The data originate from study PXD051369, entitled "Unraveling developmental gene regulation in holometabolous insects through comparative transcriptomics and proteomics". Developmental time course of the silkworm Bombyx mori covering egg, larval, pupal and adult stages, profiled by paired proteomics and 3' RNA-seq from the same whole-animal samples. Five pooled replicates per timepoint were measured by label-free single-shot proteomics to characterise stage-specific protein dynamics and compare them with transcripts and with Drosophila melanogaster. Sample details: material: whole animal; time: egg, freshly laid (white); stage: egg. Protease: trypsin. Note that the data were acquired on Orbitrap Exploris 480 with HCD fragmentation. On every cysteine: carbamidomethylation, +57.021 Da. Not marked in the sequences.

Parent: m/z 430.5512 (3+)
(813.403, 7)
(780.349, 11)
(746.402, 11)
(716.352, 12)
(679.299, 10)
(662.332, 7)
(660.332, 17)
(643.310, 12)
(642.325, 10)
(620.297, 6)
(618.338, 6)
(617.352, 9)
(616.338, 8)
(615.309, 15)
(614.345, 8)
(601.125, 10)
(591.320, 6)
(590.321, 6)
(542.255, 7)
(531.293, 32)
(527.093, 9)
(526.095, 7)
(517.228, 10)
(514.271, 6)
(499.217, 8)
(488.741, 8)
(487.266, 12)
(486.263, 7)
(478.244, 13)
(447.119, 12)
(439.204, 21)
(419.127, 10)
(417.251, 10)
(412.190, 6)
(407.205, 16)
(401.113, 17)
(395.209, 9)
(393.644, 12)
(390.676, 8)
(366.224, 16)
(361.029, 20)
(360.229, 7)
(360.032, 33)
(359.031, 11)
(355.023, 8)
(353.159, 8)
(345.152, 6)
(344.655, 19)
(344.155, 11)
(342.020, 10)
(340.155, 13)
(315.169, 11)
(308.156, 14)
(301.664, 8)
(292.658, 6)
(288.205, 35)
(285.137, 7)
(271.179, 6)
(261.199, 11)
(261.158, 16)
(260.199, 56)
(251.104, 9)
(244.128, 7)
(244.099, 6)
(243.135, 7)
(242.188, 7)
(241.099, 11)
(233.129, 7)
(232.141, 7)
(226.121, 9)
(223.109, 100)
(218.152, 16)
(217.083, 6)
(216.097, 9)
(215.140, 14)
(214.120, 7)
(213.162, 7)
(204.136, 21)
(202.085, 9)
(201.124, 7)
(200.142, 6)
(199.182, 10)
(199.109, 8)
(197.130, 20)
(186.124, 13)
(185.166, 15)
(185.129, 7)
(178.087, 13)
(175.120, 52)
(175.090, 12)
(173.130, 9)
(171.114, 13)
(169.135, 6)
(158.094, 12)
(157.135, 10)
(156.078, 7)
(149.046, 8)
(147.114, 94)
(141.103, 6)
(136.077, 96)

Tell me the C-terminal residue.
Arginine (R).

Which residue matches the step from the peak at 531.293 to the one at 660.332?
Gap 129.039: glutamate (E), residue mass 129.043.

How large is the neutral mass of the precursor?
1288.632 Da, which is the difference m/z − 1.00728 multiplied by 3.

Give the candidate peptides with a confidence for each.
GKEDSLENEIR (99%)

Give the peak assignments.
175.12 y1, 288.21 y2, 531.29 y4, 660.33 y5, 186.12 b2, 643.31 y5-NH3, 158.09 y1-NH3, 315.17 b3, 517.23 b5, 642.33 y5-H2O, 417.25 y3, 499.22 b5-H2O, 514.27 y4-NH3, 271.18 y2-NH3, 412.19 b4-H2O

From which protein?
Protein kinase domain-containing protein (101744568, A0A8R2AMK9), residues 68 to 78.

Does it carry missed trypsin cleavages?
1; cleavage was missed after K2.